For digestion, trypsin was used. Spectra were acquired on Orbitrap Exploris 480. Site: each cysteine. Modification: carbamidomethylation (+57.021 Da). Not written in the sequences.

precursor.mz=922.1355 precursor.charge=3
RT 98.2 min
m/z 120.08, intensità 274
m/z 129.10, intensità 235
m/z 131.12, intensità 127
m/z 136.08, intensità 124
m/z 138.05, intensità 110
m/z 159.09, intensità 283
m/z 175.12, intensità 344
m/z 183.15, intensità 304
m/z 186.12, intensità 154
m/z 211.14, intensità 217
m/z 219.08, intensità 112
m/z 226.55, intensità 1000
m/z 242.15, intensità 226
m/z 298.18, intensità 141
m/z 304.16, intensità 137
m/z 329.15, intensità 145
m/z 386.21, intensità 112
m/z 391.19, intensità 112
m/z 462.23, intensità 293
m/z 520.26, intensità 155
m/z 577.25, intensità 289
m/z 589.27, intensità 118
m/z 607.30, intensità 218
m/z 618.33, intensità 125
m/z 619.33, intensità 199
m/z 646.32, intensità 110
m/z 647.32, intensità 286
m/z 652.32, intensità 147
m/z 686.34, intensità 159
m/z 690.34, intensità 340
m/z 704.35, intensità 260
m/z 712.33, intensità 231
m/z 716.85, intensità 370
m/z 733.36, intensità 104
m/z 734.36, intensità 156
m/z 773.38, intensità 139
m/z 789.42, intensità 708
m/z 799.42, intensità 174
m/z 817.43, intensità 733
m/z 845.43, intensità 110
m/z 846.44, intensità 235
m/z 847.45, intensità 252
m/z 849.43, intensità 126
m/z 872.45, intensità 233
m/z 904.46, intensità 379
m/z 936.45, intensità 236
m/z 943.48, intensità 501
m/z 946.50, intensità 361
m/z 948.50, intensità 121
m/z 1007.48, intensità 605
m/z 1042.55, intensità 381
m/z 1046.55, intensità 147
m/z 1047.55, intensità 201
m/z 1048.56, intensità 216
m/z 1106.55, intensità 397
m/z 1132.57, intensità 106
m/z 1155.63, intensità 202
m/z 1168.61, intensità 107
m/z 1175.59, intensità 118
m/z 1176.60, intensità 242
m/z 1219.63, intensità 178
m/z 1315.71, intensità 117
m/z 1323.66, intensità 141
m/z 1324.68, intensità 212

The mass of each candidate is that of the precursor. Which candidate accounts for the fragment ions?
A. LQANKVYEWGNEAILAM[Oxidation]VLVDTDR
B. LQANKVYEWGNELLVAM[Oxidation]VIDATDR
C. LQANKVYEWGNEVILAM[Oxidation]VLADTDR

Option B, LQANKVYEWGNELLVAM[Oxidation]VIDATDR.

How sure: 99%
Peak labels: 136.08 immonium Y; 159.09 immonium W; 175.12 y1; 242.15 b2; 386.21 y7-18^2; 391.19 y3; 462.23 y4; 577.25 y5; 652.32 b11^2; 690.34 y6; 716.85 b12^2; 773.38 b13^2; 789.42 y7; 872.45 y8-64; 936.45 y8; 943.48 y9-64; 946.50 b8; 1007.48 y9; 1042.55 y10-64; 1106.55 y10; 1132.57 b9; 1155.63 y11-64; 1219.63 y11; 1315.71 y12-17